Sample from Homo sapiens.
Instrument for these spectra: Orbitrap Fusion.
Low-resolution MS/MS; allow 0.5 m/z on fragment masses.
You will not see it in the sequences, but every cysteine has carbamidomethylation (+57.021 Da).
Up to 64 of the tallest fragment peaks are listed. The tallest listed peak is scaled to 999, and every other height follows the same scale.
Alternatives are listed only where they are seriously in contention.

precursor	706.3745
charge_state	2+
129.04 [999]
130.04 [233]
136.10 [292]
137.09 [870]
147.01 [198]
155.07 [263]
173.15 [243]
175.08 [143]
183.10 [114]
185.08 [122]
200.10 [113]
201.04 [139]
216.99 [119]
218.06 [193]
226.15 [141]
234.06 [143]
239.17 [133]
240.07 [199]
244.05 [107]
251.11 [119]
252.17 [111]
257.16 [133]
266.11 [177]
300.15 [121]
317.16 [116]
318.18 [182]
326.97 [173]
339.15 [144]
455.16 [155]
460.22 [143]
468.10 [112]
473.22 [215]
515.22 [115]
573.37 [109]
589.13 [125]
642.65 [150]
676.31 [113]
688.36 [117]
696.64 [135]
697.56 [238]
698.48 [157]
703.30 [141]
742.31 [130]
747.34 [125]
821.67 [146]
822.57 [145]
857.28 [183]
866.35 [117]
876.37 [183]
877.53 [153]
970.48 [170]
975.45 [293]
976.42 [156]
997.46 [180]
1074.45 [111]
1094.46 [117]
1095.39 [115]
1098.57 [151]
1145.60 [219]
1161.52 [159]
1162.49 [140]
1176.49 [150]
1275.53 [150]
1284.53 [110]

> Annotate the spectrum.
ion	m/z
y1 +K[Label:13C(6)15N(2)]	155.07
y2 +Y	318.18
y4 +AA	460.22
y5 +E	589.13
y6 +S	676.31
y7 +A	747.34
y8 +E	876.37
y9 +V	975.45
y10 +V	1074.45
y11 +S	1161.52
y12 +N	1275.53
b2 +K[Label:13C(6)15N(2)]N	251.11
b11	1094.46
y1-H2O	137.09
y2-H2O	300.15
b2-NH3	234.06
p-H2O(2+)	697.56
imm(Y)	136.10
y9 13C	976.42
y11 13C	1162.49

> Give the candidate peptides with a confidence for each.
K[Label:13C(6)15N(2)]NSVVEASEAAYK[Label:13C(6)15N(2)]
Reliability: 99%

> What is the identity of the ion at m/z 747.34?
The peak at m/z 747.34 comes from y7, that is, the last 7 residues (ASEAAYK), charge 1+.